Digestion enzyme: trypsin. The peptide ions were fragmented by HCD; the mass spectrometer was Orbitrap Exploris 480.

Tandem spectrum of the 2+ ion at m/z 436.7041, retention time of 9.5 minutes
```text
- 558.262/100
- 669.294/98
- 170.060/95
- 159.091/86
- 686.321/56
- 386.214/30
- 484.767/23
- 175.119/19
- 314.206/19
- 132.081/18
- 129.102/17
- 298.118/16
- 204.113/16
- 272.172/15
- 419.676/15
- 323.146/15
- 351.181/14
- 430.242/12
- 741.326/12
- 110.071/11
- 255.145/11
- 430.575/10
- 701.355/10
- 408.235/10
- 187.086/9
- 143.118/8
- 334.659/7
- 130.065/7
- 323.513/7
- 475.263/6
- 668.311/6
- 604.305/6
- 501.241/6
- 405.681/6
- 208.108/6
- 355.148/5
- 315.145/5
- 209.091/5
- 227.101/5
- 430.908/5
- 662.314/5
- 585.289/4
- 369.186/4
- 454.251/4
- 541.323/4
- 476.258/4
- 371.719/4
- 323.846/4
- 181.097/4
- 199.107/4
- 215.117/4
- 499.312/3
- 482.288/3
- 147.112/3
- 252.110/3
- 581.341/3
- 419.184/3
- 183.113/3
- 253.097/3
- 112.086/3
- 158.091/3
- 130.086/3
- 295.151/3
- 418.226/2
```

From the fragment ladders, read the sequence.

The neutral mass calculated from the precursor m/z 436.7041 and charge 2+ is 871.394 Da.

With water plus a proton (19.018) as the starting point, the y ladder from the C-terminus reads:
y1 175.119: +156.101 = R
y2 272.172: +97.053 = P
y3 386.214: +114.042 = N
y4 501.241: +115.027 = D
y5 558.262: +57.021 = G
y6 686.321: +128.059 = Q
From the last y ion to the intact peptide (MH+): 186.08 = W

The spectrum is assigned to WQGDNPR, calculated mass 871.394 Da.

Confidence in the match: confident
Peak assignments: 112.09 imm(R-NH3); 158.09 y1-NH3; 159.09 imm(W); 175.12 y1; 255.15 y2-NH3; 272.17 y2; 298.12 b2-NH3; 315.15 b2; 334.66 y6-H2O²⁺; 369.19 y3-NH3; 386.21 y3; 501.24 y4; 558.26 y5; 668.31 y6-H2O; 669.29 y6-NH3; 686.32 y6